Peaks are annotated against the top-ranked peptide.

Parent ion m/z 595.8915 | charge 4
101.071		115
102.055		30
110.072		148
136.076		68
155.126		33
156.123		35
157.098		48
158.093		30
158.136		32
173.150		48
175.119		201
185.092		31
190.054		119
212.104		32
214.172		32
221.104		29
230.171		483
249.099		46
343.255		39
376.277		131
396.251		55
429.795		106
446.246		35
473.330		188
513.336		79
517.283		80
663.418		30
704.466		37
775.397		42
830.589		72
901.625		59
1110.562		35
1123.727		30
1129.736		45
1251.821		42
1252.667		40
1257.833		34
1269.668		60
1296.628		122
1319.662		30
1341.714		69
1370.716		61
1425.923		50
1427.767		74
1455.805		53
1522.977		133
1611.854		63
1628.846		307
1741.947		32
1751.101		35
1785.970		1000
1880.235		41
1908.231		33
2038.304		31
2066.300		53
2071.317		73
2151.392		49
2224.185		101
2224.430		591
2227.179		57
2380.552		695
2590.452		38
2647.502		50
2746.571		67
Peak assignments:
- 376.277: y1
- 473.330: y2
- 830.589: y3
- 901.625: y4
- 1129.736: y6
- 1251.821: b8
- 1908.231: b12
- 1880.235: a12
- 2380.552: precursor
- 102.055: E immonium
- 230.171: whole tag
Assignment: LSAK(+229.16)PPAK(+229.16)VEAK(+229.16)PK(+229.16) (likely)
Neutral mass: 2379.537 Da

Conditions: Derived from Homo sapiens. Experimental condition: strain: iPSC line with NKX2-1 GFP and SFTPC tdTomato reporters; material: iPSC-derived alveolar epithelial type 2 cells; genotype: doxycycline-inducible KRAS G12D in AAVS1; extract: whole proteome; tmt mix: doxycycline vs vehicle. Proteolysis: trypsin. The data come from Q Exactive HF-X. Charge deconvolution was applied to those fragments whose charge was readable.